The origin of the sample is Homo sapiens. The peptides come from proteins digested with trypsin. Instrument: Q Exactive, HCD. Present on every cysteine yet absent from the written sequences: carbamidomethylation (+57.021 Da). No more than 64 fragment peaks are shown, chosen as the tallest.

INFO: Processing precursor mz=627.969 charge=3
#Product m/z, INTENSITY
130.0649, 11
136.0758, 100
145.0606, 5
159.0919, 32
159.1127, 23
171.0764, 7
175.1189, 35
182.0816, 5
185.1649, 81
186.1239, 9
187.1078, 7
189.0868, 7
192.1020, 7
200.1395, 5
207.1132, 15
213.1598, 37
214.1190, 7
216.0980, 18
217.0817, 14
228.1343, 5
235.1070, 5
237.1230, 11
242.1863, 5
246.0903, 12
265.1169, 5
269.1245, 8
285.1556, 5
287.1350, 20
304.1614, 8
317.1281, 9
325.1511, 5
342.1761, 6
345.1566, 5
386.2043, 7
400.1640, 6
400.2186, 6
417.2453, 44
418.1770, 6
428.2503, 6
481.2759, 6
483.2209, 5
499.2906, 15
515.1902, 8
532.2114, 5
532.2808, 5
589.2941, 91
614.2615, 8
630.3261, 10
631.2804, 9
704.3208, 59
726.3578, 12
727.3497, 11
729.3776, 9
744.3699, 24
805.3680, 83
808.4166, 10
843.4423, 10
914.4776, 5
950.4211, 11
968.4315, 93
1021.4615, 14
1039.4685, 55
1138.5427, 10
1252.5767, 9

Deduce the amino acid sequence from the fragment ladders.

At charge 3+, a precursor m/z of 627.969 gives a neutral mass of 1880.885 Da.

y ladder (C-terminus first), start = water + proton (19.018):
y1 175.1189: +156.1011 = R
y2 304.1614: +129.0425 = E
y3 417.2453: +113.0839 = L/I
y5 589.2941: +172.0488 = a gap that may be D + G (this step gives no order)
y6 704.3208: +115.0267 = D
y7 805.3680: +101.0472 = T
y8 968.4315: +163.0635 = Y
y9 1039.4685: +71.0370 = A
y10 1138.5427: +99.0742 = V
y11 1252.5767: +114.0340 = N
Taking the last y ion from MH+ leaves 629.32 = residues left unassigned

The b series goes from the N-terminus, and its starting value is a proton (1.007):
b2 213.1598: +212.1525 = a gap that may be L/I + V (this step gives no order)
b(n) 428.2503: +215.0905 = a gap that may be N + T, or Q + S (this step gives no order)
b(n) 499.2906: +71.0403 = A
b(n) 630.3261: +131.0355 = M
b(n) 744.3699: +114.0438 = N
b(n) 843.4423: +99.0724 = V
b(n) 914.4776: +71.0353 = A

Combined: [212.1525][215.0905]AMNVAYTD[172.0488]LER. These steps give only the mass of each gap. Any L could be I.

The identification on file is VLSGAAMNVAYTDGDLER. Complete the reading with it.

Gap 212.1525 -> VL (212.152)
Gap 215.0905 -> SGA (215.091)
Gap 172.0488 -> GD (172.048)
Calculated mass 1880.894 Da; observed 1880.885 Da.

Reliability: 99%
Peak assignments: {"imm. Y": 136.08, "int. SG": 145.06, "y1": 175.12, "a2": 185.16, "int. NV-CO": 186.12, "int. TD-CO": 189.09, "int. AY-CO": 207.11, "b2": 213.16, "int. NV": 214.12, "int. SGA": 216.10, "int. TD": 217.08, "int. AY": 235.11, "int. YT-CO": 237.12, "int. MN": 246.09, "int. YT": 265.12, "int. NVA": 285.16, "y2-NH3": 287.14, "y2": 304.16, "int. AMN": 317.13, "int. MNV": 345.16, "y3-NH3": 400.22, "y3": 417.25, "b5": 428.25, "b6-H2O": 481.28, "b6": 499.29, "y5": 589.29, "b7": 630.33, "y6": 704.32, "b8-H2O": 726.36, "b8-NH3": 727.35, "b8": 744.37, "y7": 805.37, "b9": 843.44, "b10": 914.48, "y8-H2O": 950.42, "y8": 968.43, "y9-H2O": 1021.46, "y9": 1039.47, "y10": 1138.54, "y11": 1252.58}